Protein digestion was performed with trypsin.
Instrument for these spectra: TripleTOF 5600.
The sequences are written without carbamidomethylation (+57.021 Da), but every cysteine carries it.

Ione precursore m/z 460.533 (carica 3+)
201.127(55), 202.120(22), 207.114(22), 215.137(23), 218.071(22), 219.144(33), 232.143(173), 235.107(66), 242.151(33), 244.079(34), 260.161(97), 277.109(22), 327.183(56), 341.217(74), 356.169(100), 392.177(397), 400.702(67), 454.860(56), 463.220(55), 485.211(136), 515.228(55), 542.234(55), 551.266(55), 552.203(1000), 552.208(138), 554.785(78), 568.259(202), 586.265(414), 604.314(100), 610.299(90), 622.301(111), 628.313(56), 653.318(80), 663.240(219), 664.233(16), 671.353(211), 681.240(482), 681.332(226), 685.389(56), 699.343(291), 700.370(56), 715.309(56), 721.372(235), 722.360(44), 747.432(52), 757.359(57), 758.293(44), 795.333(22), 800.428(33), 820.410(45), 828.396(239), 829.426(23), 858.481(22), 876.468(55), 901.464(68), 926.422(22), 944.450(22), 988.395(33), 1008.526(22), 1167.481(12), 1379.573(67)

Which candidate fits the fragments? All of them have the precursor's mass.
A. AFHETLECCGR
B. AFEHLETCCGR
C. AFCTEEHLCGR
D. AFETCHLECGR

Result: A, AFHETLECCGR. Matched b and y ion counts: 9 for A, 5 for B, 2 for C and 2 for D.

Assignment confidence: almost certain
Fragment matches: 232.143 is y2, 392.177 is y3, 552.203 is y4, 681.240 is y5, 356.169 is b3, 485.211 is b4, 586.265 is b5, 699.343 is b6, 828.396 is b7, 663.240 is y5-H2O, 568.259 is b5-H2O, 681.332 is b6-H2O, 671.353 is a6, 454.860 is p-NH3³⁺, 515.228 is internal-FHET